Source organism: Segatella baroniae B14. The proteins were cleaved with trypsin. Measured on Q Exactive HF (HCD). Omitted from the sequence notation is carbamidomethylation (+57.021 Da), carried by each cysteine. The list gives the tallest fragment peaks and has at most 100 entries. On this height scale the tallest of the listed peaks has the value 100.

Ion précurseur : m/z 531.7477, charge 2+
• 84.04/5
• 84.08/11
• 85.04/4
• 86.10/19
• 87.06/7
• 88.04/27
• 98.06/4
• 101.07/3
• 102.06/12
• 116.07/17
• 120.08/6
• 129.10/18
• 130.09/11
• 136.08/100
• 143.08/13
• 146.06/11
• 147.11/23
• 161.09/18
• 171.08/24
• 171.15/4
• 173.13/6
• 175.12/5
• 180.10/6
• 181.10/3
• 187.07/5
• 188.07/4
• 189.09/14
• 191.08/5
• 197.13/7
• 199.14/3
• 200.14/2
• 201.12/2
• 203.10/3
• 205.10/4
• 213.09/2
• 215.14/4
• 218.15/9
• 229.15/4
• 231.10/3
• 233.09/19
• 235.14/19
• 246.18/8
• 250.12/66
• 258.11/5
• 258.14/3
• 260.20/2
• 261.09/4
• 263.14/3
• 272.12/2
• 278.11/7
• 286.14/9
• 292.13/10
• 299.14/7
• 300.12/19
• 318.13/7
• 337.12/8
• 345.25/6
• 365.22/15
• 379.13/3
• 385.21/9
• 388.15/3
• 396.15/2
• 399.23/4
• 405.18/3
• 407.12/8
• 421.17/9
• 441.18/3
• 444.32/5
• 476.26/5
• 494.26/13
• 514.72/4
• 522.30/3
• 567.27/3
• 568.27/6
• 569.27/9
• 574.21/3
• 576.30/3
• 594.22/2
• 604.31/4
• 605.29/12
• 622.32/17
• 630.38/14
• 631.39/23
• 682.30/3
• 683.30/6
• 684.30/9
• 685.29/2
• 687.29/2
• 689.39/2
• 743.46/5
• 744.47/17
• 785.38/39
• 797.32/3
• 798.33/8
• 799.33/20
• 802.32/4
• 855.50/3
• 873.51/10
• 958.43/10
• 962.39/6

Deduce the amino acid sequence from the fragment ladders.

Since the precursor at m/z 531.7477 has charge 2+, its neutral mass is 1061.481 Da.

With water plus a proton (19.018) as the starting point, the y ladder from the C-terminus reads:
y1 147.11: +128.09 = K
y2 218.15: +71.04 = A
y3 365.22: +147.07 = F
y4 494.26: +129.04 = E
y5 622.32: +128.06 = Q
y6 785.38: +163.06 = Y
MH+ exceeds the last y ion by 277.11, corresponding to a mass that would fit N + Y

The b series is read from the N-terminus and starts from a proton (1.007):
b2 278.11: +277.10 = a mass that would fit N + Y
b3 441.18: +163.07 = Y

So far the sequence reads [gap 277.10]YQEFAK, with masses in place of the unread parts.

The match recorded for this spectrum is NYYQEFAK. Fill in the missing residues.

Gap 277.10 -> NY (277.106)
Whole peptide: calculated 1061.482 Da, measured 1061.481.

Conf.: firm
Assignments: 84.04: imm(E-H2O); 84.08: imm(K-NH3); 87.06: a1; 101.07: imm(Q); 102.06: imm(E); 120.08: imm(F); 129.10: y1-H2O; 130.09: y1-NH3; 136.08: imm(Y); 147.11: y1; 200.14: y2-H2O; 201.12: y2-NH3; 218.15: y2; 250.12: a2; 261.09: b2-NH3; 278.11: b2; 365.22: y3; 405.18: int QEF; 421.17: int YQE; 441.18: b3; 494.26: y4; 604.31: y5-H2O; 605.29: y5-NH3; 622.32: y5; 785.38: y6
Probably co-isolated: STEIGEVVVK, 2+, precursor 530.80. Ions: 189.09: b2; 246.18: y2; 318.13: b3; 345.25: y3; 444.32: y4; 630.38: y6; 743.46: y7